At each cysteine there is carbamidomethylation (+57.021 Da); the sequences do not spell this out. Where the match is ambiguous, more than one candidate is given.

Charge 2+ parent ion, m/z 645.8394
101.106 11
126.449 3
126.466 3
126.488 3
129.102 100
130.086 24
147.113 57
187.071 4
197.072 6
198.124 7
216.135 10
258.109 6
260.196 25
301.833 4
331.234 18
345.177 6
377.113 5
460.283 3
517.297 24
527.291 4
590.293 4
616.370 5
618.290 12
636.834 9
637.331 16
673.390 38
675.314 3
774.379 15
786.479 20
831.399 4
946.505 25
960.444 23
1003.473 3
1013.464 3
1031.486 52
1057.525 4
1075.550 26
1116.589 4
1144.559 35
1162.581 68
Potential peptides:
  KSECLGVGEAIK (confident, 99%)
PTMs: only the fixed ones
Chemical formula: C54H95N15O19S
Calculated monoisotopic mass: 1289.6649 Da
Precursor error: -0.5 ppm
Share of listed intensity explained: 96%
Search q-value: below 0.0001
From protein: dihydroxy-acid dehydratase (SMACR_02748, A0A8S9A2C2)
Protein's organism: Sordaria macrospora
Measured neutral mass: 1289.664 Da
Matched peaks:
101.106,a1
129.102,y1-H2O
130.086,y1-NH3
147.113,y1
187.071,internal GE
198.124,b2-H2O
216.135,b2
258.109,internal GEA
260.196,y2
331.234,y3
345.177,b3
377.113,internal SEC
460.283,y4
517.297,y5
590.293,a5
616.370,y6
618.290,b5
636.834,prec-H2O²⁺
637.331,prec-NH3²⁺
673.390,y7
675.314,b6
774.379,b7
786.479,y8
831.399,b8
946.505,y9
960.444,b9
1013.464,b10-H2O
1031.486,b10
1057.525,y10-H2O
1075.550,y10
1144.559,b11
1162.581,y11

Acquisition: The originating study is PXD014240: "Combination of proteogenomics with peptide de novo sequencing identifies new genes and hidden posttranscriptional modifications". Species sampled: Sordaria macrospora. Recorded for this sample: strain: R19027 (wild type); genotype: wild type; genome: PRJNA391581; material: mycelium; time: 7 days; medium: BMM liquid medium; method: trypsin digestion, pH 8. The digest was prepared with trypsin.